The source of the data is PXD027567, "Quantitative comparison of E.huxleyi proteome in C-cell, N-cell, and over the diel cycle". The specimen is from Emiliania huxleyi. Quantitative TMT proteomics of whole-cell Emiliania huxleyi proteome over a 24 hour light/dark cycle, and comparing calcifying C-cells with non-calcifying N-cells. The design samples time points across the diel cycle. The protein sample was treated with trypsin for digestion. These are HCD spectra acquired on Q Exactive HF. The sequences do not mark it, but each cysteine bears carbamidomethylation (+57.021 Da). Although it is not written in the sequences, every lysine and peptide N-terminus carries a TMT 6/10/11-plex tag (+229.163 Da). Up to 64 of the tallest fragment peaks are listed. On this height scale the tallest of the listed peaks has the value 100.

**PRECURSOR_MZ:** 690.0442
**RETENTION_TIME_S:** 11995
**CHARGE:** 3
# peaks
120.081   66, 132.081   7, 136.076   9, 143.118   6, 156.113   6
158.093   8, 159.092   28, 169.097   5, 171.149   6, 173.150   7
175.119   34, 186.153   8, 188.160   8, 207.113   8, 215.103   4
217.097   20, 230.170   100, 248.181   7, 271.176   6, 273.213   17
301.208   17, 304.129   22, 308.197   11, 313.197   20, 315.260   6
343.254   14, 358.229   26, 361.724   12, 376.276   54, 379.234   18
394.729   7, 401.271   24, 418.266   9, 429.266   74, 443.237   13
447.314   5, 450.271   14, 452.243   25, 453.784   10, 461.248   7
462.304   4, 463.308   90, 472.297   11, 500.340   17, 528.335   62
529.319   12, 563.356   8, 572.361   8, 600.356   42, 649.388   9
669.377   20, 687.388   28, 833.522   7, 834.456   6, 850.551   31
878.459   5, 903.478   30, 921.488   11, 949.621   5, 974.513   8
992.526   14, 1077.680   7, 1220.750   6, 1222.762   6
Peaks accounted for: F immonium = 120.081 | W immonium = 159.092 | tag ion = 230.170 | a1+ = 315.260 | b1+ = 343.254 | y1+ = 376.276 | y2+ = 463.308 | b2+ = 472.297 | b3+ = 529.319 | a4+ = 572.361 | b4+ = 600.356 | y3+ = 649.388 | b5-H2O+ = 669.377 | b5+ = 687.388 | b6+ = 834.456 | y5+ = 878.459 | b7-H2O+ = 903.478 | b7+ = 921.488 | b8-H2O+ = 974.513 | b8+ = 992.526
Candidate: LEGASFSAVVDNWSK - confident
PTMs: only the fixed ones; Molecular formula: C88[13C]8H148N20[15N]2O28; Theoretical neutral mass: 2067.1043 Da; Error: +3.1 ppm; Cleavages seen: 12 of 14; Measured neutral mass: 2067.111 Da